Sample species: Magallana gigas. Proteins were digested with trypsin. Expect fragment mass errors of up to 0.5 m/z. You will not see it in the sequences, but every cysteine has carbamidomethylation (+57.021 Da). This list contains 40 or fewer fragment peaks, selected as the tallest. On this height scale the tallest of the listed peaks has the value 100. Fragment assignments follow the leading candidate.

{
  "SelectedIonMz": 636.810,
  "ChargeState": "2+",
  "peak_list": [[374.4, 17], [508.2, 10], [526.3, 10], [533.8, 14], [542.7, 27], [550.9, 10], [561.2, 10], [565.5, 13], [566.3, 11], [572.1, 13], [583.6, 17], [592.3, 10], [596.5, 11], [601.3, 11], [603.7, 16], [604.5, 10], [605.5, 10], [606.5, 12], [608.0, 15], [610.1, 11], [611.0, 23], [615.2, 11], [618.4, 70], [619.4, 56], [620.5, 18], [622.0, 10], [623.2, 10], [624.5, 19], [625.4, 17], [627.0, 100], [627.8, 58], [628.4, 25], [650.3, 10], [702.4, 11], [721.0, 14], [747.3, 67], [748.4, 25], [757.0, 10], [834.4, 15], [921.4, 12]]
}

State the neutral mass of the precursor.
1271.605 Da, from (m/z − 1.00728) × 2.

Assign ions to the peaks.
650.3 -> y6+; 747.3 -> y7+; 374.4 -> y7++; 834.4 -> y8+; 921.4 -> y9+; 542.7 -> y10++; 526.3 -> b5+; 508.2 -> b5-H2O+; 748.4 -> y7+ 13C

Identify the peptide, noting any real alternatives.
GMYSSPPIHGAR
Match probability: 0.99

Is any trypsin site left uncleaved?
None.

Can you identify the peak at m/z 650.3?
For m/z 650.3, the assignment is y6+: the last 6 residues (PIHGAR), charge 1+.

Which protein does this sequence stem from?
Aspartate aminotransferase (A0A8W8JXT7), residues 313 to 324; it is shared, with other genes numbering 5.

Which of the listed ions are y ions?
y6, y7, y8, y9 and y10.